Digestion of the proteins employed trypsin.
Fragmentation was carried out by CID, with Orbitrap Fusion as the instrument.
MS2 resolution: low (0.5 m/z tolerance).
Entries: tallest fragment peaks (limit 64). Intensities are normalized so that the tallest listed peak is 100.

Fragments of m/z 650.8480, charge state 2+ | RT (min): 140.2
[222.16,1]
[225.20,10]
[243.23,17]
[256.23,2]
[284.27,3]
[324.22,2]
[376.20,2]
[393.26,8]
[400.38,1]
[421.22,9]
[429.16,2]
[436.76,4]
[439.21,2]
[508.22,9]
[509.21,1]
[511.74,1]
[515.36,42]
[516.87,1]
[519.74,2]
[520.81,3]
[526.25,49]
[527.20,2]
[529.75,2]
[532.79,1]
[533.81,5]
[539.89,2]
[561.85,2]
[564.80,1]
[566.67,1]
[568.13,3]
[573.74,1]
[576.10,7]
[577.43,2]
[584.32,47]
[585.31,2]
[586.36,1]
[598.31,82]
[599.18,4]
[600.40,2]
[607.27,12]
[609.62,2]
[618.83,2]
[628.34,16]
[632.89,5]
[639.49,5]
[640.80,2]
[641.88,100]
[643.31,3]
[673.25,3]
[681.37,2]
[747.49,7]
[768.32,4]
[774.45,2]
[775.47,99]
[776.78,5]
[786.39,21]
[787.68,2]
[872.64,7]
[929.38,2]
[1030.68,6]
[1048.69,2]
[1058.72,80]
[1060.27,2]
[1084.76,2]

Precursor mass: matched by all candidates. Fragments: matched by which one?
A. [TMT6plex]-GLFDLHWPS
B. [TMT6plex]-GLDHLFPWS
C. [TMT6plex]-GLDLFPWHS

It's C: [TMT6plex]-GLDLFPWHS. Ion matches (b and y): 6 for A, 6 for B and 14 for C.

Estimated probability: 0.99
Annotated peaks:
y2	243.23
y3	429.16
y4	526.25
y5	673.25
y6	786.39
b3	515.36
b4	628.34
b5	775.47
b6	872.64
b7	1058.72
b8^2	598.31
y2-H2O	225.20
y6-H2O	768.32
a5	747.49
a7	1030.68
y4-H2O or y8^2	508.22
prec-H2O^2	641.88
y4 isotope	527.20